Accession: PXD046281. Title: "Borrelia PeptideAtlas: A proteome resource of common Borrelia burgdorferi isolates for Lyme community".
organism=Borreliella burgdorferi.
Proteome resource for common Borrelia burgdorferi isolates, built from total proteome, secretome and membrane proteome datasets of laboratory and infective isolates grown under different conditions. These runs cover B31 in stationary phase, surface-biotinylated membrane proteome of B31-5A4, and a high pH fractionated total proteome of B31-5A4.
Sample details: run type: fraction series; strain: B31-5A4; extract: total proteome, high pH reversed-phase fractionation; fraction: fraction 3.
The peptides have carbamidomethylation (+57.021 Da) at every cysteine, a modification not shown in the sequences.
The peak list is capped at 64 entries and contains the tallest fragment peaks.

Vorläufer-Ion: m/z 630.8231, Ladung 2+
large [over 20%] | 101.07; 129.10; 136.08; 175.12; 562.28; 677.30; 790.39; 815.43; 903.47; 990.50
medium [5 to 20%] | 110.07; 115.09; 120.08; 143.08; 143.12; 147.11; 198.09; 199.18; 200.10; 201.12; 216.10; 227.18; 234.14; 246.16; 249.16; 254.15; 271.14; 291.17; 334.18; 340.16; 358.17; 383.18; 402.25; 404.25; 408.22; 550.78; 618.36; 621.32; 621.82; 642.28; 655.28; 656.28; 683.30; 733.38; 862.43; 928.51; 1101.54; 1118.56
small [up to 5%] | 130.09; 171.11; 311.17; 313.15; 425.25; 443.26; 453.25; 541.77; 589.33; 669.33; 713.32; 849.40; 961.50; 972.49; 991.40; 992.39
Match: unknown
Neutral mass: 1259.632 Da